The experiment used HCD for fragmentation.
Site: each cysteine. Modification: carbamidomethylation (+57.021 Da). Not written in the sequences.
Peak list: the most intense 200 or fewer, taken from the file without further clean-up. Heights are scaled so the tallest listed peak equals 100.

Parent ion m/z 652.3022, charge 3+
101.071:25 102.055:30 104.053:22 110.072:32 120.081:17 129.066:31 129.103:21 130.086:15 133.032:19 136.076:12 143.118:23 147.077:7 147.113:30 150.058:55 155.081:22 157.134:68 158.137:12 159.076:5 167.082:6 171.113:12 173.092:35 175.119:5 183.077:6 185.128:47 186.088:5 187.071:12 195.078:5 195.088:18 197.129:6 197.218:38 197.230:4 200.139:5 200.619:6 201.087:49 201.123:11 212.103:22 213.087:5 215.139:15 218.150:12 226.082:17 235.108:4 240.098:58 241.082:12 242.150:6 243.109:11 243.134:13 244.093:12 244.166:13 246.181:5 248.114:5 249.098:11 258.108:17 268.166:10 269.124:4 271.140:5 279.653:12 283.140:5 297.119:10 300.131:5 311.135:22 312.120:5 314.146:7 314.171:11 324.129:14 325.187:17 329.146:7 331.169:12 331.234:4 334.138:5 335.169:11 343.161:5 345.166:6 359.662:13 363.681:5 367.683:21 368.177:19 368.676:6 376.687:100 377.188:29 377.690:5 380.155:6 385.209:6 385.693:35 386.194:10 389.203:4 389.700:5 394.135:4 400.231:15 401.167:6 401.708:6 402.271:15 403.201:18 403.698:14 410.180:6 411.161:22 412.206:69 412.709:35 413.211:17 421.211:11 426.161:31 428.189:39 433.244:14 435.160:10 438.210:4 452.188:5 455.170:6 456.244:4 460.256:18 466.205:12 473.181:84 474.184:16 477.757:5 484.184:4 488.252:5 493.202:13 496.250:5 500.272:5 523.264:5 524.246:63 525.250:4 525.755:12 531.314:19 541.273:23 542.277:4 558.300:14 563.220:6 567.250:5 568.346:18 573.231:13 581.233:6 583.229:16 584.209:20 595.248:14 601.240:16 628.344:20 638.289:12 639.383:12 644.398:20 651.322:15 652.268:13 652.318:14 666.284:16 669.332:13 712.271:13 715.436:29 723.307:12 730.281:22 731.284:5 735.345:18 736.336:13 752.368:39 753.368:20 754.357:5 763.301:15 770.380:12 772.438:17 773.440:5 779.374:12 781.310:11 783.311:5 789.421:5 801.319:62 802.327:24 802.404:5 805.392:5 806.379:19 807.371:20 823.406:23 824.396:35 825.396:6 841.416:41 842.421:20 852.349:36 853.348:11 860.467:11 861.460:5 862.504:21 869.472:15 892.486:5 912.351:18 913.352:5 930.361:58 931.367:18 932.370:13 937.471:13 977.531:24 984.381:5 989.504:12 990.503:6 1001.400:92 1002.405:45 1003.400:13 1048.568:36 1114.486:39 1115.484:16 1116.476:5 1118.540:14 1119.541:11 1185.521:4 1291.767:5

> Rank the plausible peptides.
QNANLQTAIAEAEQHGEM
ID confidence: 0.99
Could also be: none found

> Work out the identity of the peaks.
* 101.071 = a1
* 102.055 = immonium E
* 104.053 = immonium M
* 110.072 = immonium H
* 150.058 = y1
* 226.082 = b2-NH3
* 243.109 = b2
* 297.119 = b3-NH3
* 300.131 = internal NAN
* 311.135 = internal AEQ-H2O
* 314.146 = b3
* 314.171 = internal IAE
* 324.129 = internal HGE
* 329.146 = internal AEQ
* 385.209 = internal AIAE
* 401.167 = y7++
* 410.180 = b4-H2O
* 411.161 = b4-NH3
* 413.211 = internal NANL
* 428.189 = b4
* 452.188 = internal EQHG
* 455.170 = y4-H2O
* 466.205 = internal AEQH
* 473.181 = y4
* 474.184 = y4 M+1
* 523.264 = b5-H2O
* 524.246 = b5-NH3
* 525.250 = b5-NH3 M+1
* 541.273 = b5
* 542.277 = b5 M+1
* 583.229 = y5-H2O
* 584.209 = y5-NH3
* 601.240 = y5
* 669.332 = b6
* 712.271 = y6-H2O
* 730.281 = y6
* 731.284 = y6 M+1
* 752.368 = b7-H2O
* 753.368 = b7-H2O M+1
* 770.380 = b7
* 783.311 = y7-H2O
* 801.319 = y7
* 802.327 = y7 M+1
* 823.406 = b8-H2O
* 824.396 = b8-NH3
* 825.396 = b8-NH3 M+1
* 841.416 = b8
* 842.421 = b8 M+1
* 912.351 = y8-H2O
* 913.352 = y8-H2O M+1
* 930.361 = y8
* 931.367 = y8 M+1
* 932.370 = y8 M+2
* 937.471 = b9-NH3
* 984.381 = y9-NH3
* 1001.400 = y9
* 1002.405 = y9 M+1
* 1003.400 = y9 M+2
* 1114.486 = y10
* 1115.484 = y10 M+1
* 1185.521 = y11

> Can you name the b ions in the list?
b2, b3, b4, b5, b6, b7 and b8.

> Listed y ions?
y1, y4, y5, y6, y7, y8, y9, y10 and y11.

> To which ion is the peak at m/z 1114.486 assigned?
m/z 1114.486, ion y10, the last 10 residues (IAEAEQHGEM), charge 1+.

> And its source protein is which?
Keratin, type II cytoskeletal 3 (KRT3, P12035), residues 438 to 455.